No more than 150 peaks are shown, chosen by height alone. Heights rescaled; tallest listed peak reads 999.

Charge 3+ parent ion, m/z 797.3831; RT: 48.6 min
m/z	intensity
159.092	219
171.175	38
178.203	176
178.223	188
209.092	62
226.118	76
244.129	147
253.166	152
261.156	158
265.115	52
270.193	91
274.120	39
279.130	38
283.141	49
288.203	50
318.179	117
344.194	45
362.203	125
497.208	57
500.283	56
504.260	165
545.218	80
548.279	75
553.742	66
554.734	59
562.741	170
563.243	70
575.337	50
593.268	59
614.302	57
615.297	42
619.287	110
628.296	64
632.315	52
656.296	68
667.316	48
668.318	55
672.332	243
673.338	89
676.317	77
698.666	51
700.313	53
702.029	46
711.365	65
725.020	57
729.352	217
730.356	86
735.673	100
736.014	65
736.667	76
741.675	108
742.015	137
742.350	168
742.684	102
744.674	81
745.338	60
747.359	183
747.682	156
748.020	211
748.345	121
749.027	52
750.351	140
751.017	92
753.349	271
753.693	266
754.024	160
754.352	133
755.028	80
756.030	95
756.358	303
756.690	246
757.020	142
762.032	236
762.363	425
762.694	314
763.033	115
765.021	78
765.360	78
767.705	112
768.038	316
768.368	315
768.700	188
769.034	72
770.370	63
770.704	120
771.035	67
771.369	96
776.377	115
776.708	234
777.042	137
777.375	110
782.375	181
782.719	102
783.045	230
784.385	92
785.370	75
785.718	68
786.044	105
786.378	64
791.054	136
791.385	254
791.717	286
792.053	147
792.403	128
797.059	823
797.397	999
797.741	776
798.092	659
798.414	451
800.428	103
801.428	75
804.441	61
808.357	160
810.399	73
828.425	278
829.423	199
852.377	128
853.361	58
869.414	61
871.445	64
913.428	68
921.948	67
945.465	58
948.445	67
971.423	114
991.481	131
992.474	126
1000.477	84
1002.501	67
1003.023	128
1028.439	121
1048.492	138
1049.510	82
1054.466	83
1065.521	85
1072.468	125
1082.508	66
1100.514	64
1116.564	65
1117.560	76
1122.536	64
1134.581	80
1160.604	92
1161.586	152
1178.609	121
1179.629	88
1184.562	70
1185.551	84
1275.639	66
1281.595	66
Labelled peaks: 791.717 is prec-H2O³⁺ 13C, 828.425 is b8, 791.385 is prec-H2O³⁺, 672.332 is b6, 159.092 is imm(W), 729.352 is b7, 829.423 is b8 13C, 261.156 is y2, 253.166 is b2-NH3, 244.129 is y2-NH3, 792.053 is prec-H2O³⁺ 13C2, 991.481 is b9, 362.203 is y3, 800.428 is a8, 270.193 is b2, 673.338 is b6 13C, 730.356 is b7 13C, 1054.466 is y8-NH3, 548.279 is y4, 801.428 is a8 13C, 810.399 is b8-H2O, 913.428 is b16-NH3²⁺, 921.948 is b16²⁺, 1281.595 is y10-NH3, 1122.536 is b19²⁺, 804.441 is y6, 593.268 is y9²⁺, 500.283 is b4, 344.194 is y3-H2O
Suggested sequence: LRTEGDGVYTLNNEKQWTNK and an aluminium ion in place of three protons (+23.958 Da), position not fixed by the fragments
Posterior probability: 0.90
Close rivals: none
Measured neutral mass: 2389.127 Da

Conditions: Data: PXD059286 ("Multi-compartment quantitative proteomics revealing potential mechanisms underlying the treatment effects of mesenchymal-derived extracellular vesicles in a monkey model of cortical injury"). Species: Macaca mulatta. Conditions of this sample: material: depleted plasma; health: cortical injury of primary motor cortex; time: 14 days after injury (before second infusion). For digestion, trypsin was used. Acquisition details: instrument Orbitrap Fusion Lumos, fragmentation HCD.